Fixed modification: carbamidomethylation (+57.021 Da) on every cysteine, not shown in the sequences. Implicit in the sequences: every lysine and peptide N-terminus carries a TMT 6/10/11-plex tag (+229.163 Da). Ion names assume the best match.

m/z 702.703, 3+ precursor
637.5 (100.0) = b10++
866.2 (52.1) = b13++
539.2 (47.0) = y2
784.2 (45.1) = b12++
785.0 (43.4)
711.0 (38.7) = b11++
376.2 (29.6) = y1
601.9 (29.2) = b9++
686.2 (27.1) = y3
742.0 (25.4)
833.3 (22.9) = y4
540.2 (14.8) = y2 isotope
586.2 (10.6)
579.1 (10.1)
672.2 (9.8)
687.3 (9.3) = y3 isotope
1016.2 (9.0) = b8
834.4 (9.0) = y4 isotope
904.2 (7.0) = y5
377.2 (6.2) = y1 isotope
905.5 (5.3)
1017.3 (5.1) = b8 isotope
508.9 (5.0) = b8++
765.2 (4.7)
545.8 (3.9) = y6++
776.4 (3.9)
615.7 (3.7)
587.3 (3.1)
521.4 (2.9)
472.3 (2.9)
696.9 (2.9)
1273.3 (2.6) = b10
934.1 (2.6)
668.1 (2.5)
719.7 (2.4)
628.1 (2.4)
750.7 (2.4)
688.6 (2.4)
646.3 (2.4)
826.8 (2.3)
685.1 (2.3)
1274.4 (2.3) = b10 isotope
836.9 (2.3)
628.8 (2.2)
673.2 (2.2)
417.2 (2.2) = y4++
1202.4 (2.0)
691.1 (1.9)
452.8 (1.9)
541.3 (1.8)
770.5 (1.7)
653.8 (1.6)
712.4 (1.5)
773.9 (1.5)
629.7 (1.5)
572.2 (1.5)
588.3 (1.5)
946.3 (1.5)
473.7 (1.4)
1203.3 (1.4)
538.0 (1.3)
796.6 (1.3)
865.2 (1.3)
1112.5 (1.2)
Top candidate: IDSDLGDAWAFFYK (very strong)
Modifications: only the fixed ones | Chemical formula: C95[13C]8H146N18[15N]2O27 | Intensity explained: 72% | Protein: Pre-mRNA-processing factor 6 (Prpf6, Q91YR7) | Residues: 870-883 | Measured neutral mass: 2105.087 Da | Stretches of unproven order: I1-A8

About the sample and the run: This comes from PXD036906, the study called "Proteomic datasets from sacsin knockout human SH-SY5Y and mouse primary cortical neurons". Taxonomy: Mus musculus. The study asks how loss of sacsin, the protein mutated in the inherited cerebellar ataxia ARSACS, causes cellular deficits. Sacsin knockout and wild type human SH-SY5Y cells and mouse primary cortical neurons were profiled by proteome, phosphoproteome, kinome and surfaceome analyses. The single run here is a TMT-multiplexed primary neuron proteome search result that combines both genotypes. Digestion enzyme: trypsin. Fragmentation = CID. MS2 resolution: low (0.5 m/z tolerance).